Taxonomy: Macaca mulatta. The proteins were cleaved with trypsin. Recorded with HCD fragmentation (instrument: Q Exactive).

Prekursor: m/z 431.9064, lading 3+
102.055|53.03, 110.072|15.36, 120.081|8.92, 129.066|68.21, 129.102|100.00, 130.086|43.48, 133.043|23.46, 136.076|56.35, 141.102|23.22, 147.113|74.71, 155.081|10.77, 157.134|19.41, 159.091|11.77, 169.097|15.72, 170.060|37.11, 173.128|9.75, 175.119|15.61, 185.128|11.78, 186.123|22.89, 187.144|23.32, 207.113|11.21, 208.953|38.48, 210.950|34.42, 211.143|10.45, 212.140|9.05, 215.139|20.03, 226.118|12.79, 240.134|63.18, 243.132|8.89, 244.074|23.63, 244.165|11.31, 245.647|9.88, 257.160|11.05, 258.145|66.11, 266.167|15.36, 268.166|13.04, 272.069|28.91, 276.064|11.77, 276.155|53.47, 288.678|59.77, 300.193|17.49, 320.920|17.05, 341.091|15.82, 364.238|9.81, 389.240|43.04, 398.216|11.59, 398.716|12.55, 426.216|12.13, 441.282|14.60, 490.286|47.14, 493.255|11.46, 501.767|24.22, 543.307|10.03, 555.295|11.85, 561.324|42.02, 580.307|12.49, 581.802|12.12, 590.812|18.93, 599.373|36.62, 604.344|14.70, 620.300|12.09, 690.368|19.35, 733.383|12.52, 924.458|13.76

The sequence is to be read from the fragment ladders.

The precursor ion at m/z 431.9064 carries charge 3+, so its neutral mass is 1292.697 Da.

y series, read from the C-terminus, beginning at water plus a proton (19.018):
y1 147.113: +128.095 = K
y2 276.155: +129.042 = E
y3 389.240: +113.085 = L/I
y4 490.286: +101.046 = T
y5 561.324: +71.038 = A
y6 690.368: +129.044 = E
y8 924.458: +234.090 = possibly A + Y, or F + S
The gap from the last y ion to the whole peptide (MH+) is 369.25, which corresponds to a gap, left open

Stepping through the b ions from the N-terminus, beginning from a proton (1.007):
b2 185.128: +184.121 = possibly A + L/I
b4 441.282: +256.154 = possibly K + Q
b5 604.344: +163.062 = Y
b6 733.383: +129.039 = E

Joining the ladders at b 185.128 and y 924.458: 185.13 = K(+57.02)
Joining the ladders at b 441.282 and y 924.458: 71.03 = A

These singly charged ions give only part of the sequence: (184.121 Da)K(+57.02)AYEATLEK. Mass does not tell L from I, so L stands for either.

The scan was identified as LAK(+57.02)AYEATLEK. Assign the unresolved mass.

- LA: calculated 184.121, observed 184.121
Peptide mass: 1292.698 Da (calculated).

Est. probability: 0.90
Peak annotations:
m/z 129.10: y1-H2O
m/z 147.11: y1
m/z 258.15: y2-H2O
m/z 136.08: immonium Y
m/z 276.16: y2
m/z 102.06: immonium E
m/z 490.29: y4
m/z 130.09: y1-NH3
m/z 389.24: y3
m/z 561.32: y5
m/z 157.13: a2
m/z 690.37: y6
m/z 590.81: y10²⁺
m/z 604.34: b5
m/z 441.28: b4
m/z 924.46: y8
m/z 733.38: b6
m/z 555.30: y9²⁺
m/z 185.13: b2
m/z 245.65: y4²⁺
m/z 212.14: b4-H2O²⁺